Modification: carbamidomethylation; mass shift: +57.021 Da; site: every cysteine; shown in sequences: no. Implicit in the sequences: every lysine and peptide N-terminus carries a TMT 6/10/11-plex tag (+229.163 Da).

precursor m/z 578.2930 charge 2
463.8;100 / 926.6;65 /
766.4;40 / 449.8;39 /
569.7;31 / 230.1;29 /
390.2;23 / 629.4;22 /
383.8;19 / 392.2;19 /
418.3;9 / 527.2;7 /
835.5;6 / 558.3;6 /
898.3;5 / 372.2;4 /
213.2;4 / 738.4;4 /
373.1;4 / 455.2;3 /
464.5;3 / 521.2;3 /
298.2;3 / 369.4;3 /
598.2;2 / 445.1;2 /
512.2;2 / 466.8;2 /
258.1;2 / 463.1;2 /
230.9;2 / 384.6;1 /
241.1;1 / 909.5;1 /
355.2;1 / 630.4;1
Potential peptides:
1) GASIAHCPN [99%]
Modifications: only the fixed ones | Mass error: +0.8 ppm | Share of listed intensity explained: 76% | Backbone bonds with an ion: 4 of 8 | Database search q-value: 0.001 | Measured neutral mass: 1154.571 Da | Stretches of unproven order: G1-I4, P8-N9
Peak assignments:
b(7)²⁺	463.8
b(7)	926.6
b(6)	766.4
precursor-H2O²⁺	569.7
y(2)	230.1
y(3)	390.2
b(5)	629.4
b(6)²⁺	383.8
y(4)	527.2
b(4)	558.3
y(3)-H2O	372.2
y(2)-NH3	213.2
a(6)	738.4
y(5)	598.2
b(5) iso1	630.4

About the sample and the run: The study covers Homo sapiens and Mus musculus. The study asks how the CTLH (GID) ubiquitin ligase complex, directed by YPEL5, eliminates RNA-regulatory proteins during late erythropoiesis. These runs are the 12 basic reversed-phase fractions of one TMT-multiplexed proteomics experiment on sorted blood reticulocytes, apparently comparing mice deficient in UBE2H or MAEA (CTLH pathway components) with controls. The sample: material: sorted blood reticulocytes; method: TMT multiplexed, SPS-MS3 with FAIMS; fraction: BPRP fraction 10. Protease for the digest: trypsin. Fragmentation was done with CID. Low-resolution MS/MS; allow 0.5 m/z on fragment masses.